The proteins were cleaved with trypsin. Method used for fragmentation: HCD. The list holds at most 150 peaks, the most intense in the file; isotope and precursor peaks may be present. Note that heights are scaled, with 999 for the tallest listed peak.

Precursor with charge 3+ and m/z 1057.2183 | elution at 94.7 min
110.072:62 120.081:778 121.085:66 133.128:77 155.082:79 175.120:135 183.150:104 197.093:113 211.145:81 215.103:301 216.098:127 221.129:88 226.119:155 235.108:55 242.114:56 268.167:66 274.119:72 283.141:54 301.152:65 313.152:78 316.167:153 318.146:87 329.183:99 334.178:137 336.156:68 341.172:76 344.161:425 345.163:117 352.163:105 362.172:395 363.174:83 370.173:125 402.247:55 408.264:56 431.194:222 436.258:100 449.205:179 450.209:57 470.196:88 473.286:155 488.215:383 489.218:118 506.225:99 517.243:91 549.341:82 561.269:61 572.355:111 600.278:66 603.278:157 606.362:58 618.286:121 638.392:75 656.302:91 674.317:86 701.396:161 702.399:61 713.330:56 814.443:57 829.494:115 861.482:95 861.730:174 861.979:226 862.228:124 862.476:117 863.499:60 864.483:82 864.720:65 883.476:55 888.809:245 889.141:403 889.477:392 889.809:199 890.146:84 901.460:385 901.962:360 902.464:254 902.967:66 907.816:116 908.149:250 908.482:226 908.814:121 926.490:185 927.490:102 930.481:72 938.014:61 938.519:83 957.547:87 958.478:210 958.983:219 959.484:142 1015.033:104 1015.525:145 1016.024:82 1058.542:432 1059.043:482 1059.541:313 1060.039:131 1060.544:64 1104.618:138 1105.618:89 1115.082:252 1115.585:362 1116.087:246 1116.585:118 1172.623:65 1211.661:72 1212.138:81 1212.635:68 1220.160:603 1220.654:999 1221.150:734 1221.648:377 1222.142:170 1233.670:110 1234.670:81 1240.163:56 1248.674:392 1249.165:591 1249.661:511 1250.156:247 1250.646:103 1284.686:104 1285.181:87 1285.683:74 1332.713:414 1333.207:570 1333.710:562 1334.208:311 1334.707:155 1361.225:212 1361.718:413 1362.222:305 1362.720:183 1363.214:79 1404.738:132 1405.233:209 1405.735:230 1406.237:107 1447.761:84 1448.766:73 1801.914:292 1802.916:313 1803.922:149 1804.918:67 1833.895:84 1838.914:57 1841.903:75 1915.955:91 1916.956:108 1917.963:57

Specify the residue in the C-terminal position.
Arginine, R.

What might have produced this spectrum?
(ac)-ATFSGPAGPILSLNPQEDVEFQKEVAQVR
Assignment confidence: near certain

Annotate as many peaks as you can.
y1+ +R 175.120
y3+ +QV 402.247
y4+ +A 473.286
y5+ +V 572.355
y6+ +E 701.396
y7+ +K 829.494
y8+ +Q 957.547
y9+ +F 1104.618
y10+ +E 1233.670
y11+ +V 1332.713
y12+ +D 1447.761
y15+ +PQE 1801.914
y15++ 901.460
y16+ +N 1915.955
y16++ 958.478
y17++ +L 1015.033
y19++ +LS 1115.082
y21++ +PI 1220.160
y22++ +G 1248.674
y25++ +GPA 1361.225
y26++ +S 1404.738
b2+ +(ac)-AT 215.103
b3+ +F 362.172
b4+ +S 449.205
b5+ +G 506.225
b6+ +P 603.278
b7+ +A 674.317
y22-NH3++ 1240.163
b2-H2O+ 197.093
b3-H2O+ 344.161
b4-H2O+ 431.194
b5-H2O+ 488.215
b7-H2O+ 656.302
b8-H2O+ 713.330
a3+ 334.178
int(GP) 155.082
int(PI-CO) 183.150
int(PI) 211.145
int(PQ) 226.119
int(FS) 235.108
int(SGP) 242.114
int(GPI) 268.167
int(GPAG) 283.141
int(SGPA) 313.152
int(TFS-H2O) 318.146
int(TFS) 336.156
int(PAGPI) 436.258
int(PAGPIL) 549.341
int(PILSLN) 638.392
imm F 120.081
imm F isotope 121.085
b3-H2O+ isotope 345.163
b3+ isotope 363.174
b4+ isotope 450.209
b5-H2O+ isotope 489.218
y6+ isotope 702.399
y15++ isotope 901.962
y15++ 2nd isotope 902.464
y15++ 3rd isotope 902.967
y16++ isotope 958.983
y16++ 2nd isotope 959.484
y9+ isotope 1105.618
y19++ isotope 1115.585
y19++ 2nd isotope 1116.087
y19++ 3rd isotope 1116.585
y21++ isotope 1220.654
y21++ 2nd isotope 1221.150
y21++ 3rd isotope 1221.648
y10+ isotope 1234.670
y22++ isotope 1249.165
y22++ 2nd isotope 1249.661
y22++ 3rd isotope 1250.156
y11+ isotope 1333.710
y11+ 2nd isotope 1334.707
y25++ isotope 1361.718
y25++ 2nd isotope 1362.222
y25++ 3rd isotope 1362.720
y26++ isotope 1405.233
y26++ 2nd isotope 1405.735
y26++ 3rd isotope 1406.237
y12+ isotope 1448.766
y15+ isotope 1802.916
y15+ 2nd isotope 1803.922
y15+ 3rd isotope 1804.918
y16+ isotope 1916.956
y16+ 2nd isotope 1917.963

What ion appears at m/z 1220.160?
The peak at m/z 1220.160 is assigned to y21++, which represents the last 21 residues (PILSLNPQEDVEFQKEVAQVR), charge 2+.